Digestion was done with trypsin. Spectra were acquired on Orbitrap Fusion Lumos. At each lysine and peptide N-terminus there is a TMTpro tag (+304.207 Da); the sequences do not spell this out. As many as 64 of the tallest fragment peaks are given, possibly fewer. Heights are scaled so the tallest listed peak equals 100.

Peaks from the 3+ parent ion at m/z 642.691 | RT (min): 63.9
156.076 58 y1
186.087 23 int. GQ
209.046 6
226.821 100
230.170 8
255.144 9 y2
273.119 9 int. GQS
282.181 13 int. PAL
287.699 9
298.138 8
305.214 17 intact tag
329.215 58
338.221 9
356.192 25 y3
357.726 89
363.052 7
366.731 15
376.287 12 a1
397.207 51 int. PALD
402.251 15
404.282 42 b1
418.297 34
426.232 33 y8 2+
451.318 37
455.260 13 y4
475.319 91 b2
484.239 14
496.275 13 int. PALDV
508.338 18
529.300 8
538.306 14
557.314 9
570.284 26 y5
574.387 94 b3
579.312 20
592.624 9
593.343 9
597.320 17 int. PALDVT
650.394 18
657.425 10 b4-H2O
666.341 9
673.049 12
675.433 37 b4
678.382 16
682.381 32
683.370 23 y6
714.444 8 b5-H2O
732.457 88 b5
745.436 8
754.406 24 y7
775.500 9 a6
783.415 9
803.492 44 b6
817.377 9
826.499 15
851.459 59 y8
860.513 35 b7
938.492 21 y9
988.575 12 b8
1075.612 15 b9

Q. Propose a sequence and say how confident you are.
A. VAVTGAGQSPALDVTVH
Conf.: 99%